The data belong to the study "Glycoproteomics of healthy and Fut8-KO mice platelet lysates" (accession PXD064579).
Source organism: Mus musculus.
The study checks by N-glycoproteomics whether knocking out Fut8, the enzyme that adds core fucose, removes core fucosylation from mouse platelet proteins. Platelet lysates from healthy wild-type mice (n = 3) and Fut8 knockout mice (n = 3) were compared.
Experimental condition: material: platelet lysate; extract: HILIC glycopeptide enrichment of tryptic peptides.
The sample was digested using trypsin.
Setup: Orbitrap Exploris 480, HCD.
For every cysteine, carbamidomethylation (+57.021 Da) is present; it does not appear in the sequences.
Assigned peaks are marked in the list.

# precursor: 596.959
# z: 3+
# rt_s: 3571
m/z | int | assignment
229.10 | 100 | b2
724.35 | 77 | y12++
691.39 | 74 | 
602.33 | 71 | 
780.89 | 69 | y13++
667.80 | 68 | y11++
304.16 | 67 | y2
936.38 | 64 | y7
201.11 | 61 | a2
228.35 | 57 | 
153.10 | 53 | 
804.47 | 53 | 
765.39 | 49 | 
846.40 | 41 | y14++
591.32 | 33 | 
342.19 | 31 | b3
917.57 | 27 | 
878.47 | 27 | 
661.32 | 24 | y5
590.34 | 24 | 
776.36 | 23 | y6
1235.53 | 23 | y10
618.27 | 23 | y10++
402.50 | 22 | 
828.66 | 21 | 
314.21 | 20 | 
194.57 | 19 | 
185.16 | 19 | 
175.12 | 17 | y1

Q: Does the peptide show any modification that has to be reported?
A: No, none.

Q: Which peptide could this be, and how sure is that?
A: PMILVGNKCDLEDER (99%)